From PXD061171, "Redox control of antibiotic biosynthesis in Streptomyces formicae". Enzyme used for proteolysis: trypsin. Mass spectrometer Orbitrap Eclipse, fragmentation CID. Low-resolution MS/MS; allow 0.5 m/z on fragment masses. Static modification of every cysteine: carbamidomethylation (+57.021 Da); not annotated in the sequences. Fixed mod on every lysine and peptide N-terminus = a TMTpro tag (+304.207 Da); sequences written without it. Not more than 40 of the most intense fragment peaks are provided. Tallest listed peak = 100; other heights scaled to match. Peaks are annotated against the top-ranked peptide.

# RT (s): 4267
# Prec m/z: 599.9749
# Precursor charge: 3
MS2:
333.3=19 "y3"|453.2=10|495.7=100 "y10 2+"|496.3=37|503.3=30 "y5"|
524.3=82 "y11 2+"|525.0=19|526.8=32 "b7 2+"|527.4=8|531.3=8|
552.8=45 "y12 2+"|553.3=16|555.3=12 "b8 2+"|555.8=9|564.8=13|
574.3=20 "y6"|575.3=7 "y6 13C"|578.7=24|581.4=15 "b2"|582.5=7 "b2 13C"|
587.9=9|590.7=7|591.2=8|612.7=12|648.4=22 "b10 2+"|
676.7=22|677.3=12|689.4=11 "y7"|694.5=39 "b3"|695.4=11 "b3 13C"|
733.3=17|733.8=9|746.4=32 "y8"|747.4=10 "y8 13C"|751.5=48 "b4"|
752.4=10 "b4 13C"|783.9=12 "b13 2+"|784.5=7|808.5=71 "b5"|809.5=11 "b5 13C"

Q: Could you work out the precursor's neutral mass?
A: In daltons, 1796.903, from (m/z − 1.00728) × 3.

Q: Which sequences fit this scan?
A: FEIGGPM(ox)GDAGLTGR
Confidence: 99%

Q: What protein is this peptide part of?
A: S-adenosylmethionine synthase (metK, A0ABY3WMX8), residues 253 to 267.

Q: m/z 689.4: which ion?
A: mz=689.4; ion=y7; description=the last 7 residues (DAGLTGR), charge 1+

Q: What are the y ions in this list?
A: y3, y5, y6, y7, y8, y10, y11 and y12.